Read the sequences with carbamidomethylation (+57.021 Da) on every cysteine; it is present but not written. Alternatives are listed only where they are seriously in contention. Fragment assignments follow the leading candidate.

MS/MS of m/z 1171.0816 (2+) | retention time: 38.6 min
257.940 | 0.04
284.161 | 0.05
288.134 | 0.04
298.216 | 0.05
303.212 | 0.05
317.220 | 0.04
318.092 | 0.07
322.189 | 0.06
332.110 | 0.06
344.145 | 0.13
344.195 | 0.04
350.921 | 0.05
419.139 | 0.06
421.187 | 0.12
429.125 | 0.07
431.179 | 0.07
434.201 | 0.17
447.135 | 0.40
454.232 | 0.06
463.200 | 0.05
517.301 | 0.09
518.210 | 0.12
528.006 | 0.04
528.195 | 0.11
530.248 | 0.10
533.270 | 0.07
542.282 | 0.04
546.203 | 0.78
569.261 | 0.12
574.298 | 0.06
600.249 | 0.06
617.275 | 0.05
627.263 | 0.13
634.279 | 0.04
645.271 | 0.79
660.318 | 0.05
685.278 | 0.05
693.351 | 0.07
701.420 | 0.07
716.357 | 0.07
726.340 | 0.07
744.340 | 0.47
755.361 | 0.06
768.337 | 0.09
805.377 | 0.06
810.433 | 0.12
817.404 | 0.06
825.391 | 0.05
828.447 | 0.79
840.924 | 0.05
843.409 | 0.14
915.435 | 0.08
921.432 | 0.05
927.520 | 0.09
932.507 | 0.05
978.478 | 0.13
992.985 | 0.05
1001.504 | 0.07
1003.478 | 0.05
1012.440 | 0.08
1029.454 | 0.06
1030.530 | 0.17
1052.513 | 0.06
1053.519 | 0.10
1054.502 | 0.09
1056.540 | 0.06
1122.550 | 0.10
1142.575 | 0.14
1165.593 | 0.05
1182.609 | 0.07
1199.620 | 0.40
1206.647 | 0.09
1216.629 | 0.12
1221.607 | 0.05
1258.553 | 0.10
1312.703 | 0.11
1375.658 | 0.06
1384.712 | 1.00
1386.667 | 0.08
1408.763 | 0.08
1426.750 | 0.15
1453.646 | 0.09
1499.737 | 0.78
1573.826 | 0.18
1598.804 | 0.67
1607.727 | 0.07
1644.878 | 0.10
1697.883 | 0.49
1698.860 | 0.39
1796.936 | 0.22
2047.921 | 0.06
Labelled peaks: b3 at 421.187; b6 at 768.337; y7-H2O at 810.433; y7 at 828.447; y8 at 927.520; b8 at 1029.454; y11-NH3 at 1182.609; y11 at 1199.620; y12 at 1312.703; y13-H2O at 1408.763; y13 at 1426.750; y14 at 1573.826; y15 at 1644.878
Peptide: YAWFEAFNLGSQVPNEDLIK
Match confidence: high, 90%
Chemical formula: C110H157N25O32
Theoretical neutral mass: 2340.1426 Da
Mass error: +2.6 ppm
Intensity explained: 18%
Cleavages seen: 8 of 19
Taxon: Myxococcus xanthus
Observed mass: 2340.149 Da
Stretches of unproven order: Y1-W3, F4-E5, G10-Q12, P14-K20
Likely interfering peptide: DSDEVVVVDPAWDVDAIAEAVK, charge 2, m/z 1171.57; its peaks: y3 at 317.220; b3 at 318.092; b4 at 447.135; y5 at 517.301; b5 at 546.203; b6 at 645.271; y7 at 701.420; b7 at 744.340; b8 at 843.409; y11 at 1216.629; y13 at 1384.712; y14 at 1499.737; y15 at 1598.804; y16 at 1697.883; y17 at 1796.936

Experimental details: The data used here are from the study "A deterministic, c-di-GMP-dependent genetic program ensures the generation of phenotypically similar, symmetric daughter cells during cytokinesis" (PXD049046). The specimen is from Myxococcus xanthus. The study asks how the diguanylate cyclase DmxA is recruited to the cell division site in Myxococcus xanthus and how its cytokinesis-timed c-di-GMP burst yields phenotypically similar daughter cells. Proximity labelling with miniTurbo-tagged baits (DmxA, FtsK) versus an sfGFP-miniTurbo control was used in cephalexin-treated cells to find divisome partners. Experimental condition: material: cells; treatment: biotin 100 µM and cephalexin 35 µg/ml; time: 4 h; medium: 1% CTT liquid medium; extract: streptavidin enrichment of biotinylated proteins, on-bead tryptic digest. Digestion of the proteins employed trypsin. Fragmentation: HCD; instrument: Orbitrap Exploris 480.